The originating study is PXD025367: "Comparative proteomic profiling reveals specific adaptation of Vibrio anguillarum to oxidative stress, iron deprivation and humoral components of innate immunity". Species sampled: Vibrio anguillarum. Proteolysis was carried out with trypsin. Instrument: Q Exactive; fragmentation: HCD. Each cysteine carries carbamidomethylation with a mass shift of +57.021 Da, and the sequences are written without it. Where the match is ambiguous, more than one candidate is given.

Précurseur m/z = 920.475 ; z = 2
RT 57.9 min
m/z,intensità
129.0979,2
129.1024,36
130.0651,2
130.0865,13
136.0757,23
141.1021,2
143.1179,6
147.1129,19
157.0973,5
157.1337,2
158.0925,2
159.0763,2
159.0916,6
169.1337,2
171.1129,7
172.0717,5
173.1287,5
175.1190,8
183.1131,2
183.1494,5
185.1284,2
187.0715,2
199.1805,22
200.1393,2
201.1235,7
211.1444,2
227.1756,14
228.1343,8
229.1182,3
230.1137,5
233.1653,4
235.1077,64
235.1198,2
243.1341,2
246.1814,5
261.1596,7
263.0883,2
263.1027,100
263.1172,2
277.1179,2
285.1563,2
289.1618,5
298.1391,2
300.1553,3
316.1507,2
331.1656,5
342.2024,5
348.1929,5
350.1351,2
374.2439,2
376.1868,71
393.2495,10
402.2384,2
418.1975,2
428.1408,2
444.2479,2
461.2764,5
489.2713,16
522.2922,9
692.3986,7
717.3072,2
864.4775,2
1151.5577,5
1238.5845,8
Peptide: DFILLSGDDATGLEFVK (99%)
Mods: none; Elemental formula: C84H130N18O28; Theoretical neutral mass: 1838.9302 Da; Matched intensity: 79%; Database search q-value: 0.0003; Precursor neutral mass: 1838.935 Da
Fragment assignments: 147.1129: y1, 246.1814: y2, 393.2495: y3, 522.2922: y4, 692.3986: y6, 864.4775: y8, 1151.5577: y11, 1238.5845: y12, 263.1027: b2, 376.1868: b3, 489.2713: b4, 129.1024: y1-H2O, 130.0865: y1-NH3, 235.1077: a2, 348.1929: a3, 461.2764: a4, 143.1179: int(GL-CO), 159.0763: int(TG), 171.1129: int(GL), 173.1287: int(LS-CO), 183.1131: int(LS-H2O), 187.0715: int(DA), 199.1805: int(IL-CO), 201.1235: int(LS), 227.1756: int(IL), 230.1137: int(ATG), 233.1653: int(FI-CO), 243.1341: int(LE), 261.1596: int(FI), 277.1179: int(EF), 300.1553: int(GLE), 374.2439: int(FIL)